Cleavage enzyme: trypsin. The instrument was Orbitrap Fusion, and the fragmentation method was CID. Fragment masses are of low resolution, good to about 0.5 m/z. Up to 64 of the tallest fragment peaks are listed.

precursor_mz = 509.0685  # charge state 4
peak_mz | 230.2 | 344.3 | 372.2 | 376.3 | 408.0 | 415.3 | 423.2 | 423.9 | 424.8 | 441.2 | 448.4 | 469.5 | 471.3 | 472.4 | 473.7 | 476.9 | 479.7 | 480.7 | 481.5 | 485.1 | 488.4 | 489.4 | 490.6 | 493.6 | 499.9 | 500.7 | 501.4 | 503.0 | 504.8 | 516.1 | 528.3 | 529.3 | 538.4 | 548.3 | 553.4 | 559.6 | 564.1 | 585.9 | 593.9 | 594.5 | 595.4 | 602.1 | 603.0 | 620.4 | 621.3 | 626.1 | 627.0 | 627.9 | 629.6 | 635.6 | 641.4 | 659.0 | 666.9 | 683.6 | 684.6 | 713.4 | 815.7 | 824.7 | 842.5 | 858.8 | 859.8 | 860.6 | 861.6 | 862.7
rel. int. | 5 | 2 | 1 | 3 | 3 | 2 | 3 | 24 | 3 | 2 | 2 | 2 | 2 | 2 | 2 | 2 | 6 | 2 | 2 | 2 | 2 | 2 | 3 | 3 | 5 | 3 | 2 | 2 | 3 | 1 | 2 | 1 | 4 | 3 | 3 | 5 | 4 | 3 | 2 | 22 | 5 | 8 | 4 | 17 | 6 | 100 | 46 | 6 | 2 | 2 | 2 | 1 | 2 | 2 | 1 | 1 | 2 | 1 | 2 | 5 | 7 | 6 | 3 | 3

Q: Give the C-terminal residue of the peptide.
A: Residue: lysine (K).

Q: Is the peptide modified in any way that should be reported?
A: Yes, this peptide has a TMT 6/10/11-plex tag on the N-terminus, a TMT 6/10/11-plex tag on K2, a TMT 6/10/11-plex tag on K7 and a TMT 6/10/11-plex tag on K9.

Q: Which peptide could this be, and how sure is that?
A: (tmt)-NK(tmt)QENDK(tmt)LK(tmt)
Conf.: 99%
Other possibilities: none in contention

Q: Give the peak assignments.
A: 376.3 y1, 423.9 y3²⁺, 538.4 y5²⁺, 666.9 y7²⁺, 594.5 b6²⁺

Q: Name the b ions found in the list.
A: b6.